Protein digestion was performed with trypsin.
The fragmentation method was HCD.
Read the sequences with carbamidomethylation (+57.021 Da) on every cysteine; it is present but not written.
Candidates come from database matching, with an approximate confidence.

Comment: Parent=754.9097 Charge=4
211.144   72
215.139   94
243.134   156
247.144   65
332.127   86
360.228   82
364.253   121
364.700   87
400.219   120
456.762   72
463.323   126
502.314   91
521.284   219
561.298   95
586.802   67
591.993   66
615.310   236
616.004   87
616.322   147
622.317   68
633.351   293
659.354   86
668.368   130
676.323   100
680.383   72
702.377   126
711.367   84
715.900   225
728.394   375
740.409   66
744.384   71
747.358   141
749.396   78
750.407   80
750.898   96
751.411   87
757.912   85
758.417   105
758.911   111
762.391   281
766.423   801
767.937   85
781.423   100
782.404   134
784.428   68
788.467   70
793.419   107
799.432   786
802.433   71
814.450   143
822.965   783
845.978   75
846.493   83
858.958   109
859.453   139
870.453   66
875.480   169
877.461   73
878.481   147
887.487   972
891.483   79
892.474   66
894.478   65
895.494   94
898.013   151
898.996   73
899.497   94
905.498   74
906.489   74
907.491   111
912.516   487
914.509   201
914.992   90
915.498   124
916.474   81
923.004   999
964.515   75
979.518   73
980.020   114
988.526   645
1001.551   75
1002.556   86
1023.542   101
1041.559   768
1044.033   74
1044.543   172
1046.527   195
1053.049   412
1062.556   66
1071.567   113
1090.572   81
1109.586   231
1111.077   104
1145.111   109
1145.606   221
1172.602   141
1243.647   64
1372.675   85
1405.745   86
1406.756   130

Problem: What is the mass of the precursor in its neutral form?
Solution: A neutral mass of 3015.610 Da follows from (m/z − 1.00728) × 4.

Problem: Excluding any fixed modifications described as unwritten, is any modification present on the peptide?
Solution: Nope.

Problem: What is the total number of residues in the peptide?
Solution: 26 amino acid residues.

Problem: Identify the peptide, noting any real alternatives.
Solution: {"KTQEQLALEMAELTARISQLEMARQK": 0.99}

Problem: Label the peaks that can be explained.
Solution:
- y(4), 502.314
- y(5), 633.351
- y(6), 762.391
- y(7), 875.480
- y(9), 1090.572
- y(11)(2+), 680.383
- y(12)(2+), 715.900
- y(13)(2+), 766.423
- y(14)(2+), 822.965
- y(15)(2+), 887.487
- y(15)(3+), 591.993
- y(16)(2+), 923.004
- y(17)(2+), 988.526
- y(17)(3+), 659.354
- y(18)(2+), 1053.049
- y(19)(2+), 1109.586
- y(20)(2+), 1145.111
- b(5), 615.310
- b(6), 728.394
- b(6)(2+), 364.700
- b(7), 799.432
- b(7)(2+), 400.219
- b(8), 912.516
- b(8)(2+), 456.762
- b(9), 1041.559
- b(9)(2+), 521.284
- b(10), 1172.602
- b(10)(2+), 586.802
- b(11), 1243.647
- b(11)(2+), 622.317
- b(12), 1372.675
- b(19)(2+), 1071.567
- y(5)-NH3, 616.322
- y(6)-H2O, 744.384
- y(13)-NH3(2+), 757.912
- y(14)-NH3(2+), 814.450
- y(15)-H2O(2+), 878.481
- y(17)-H2O(2+), 979.518
- y(17)-NH3(2+), 980.020
- y(18)-H2O(2+), 1044.033
- y(18)-NH3(2+), 1044.543
- b(6)-NH3, 711.367
- b(7)-H2O, 781.423
- b(7)-NH3, 782.404
- b(8)-NH3, 895.494
- b(9)-H2O, 1023.542
- b(19)-H2O(2+), 1062.556
- parent-H2O(4+), 750.407
- internal-LT, 215.139
- internal-LE, 243.134
- internal-EMA, 332.127
- y(13)-NH3(2+)+i, 758.417
- y(20)(2+)+i, 1145.606

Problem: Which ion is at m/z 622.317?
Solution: The signal at m/z 622.317 is annotated b(11)(2+): the first 11 residues (KTQEQLALEMA), charge 2+.

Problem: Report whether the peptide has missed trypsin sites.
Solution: 3, namely after K1, R16 and R24.

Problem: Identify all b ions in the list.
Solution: b5, b6, b7, b8, b9, b10, b11, b12 and b19.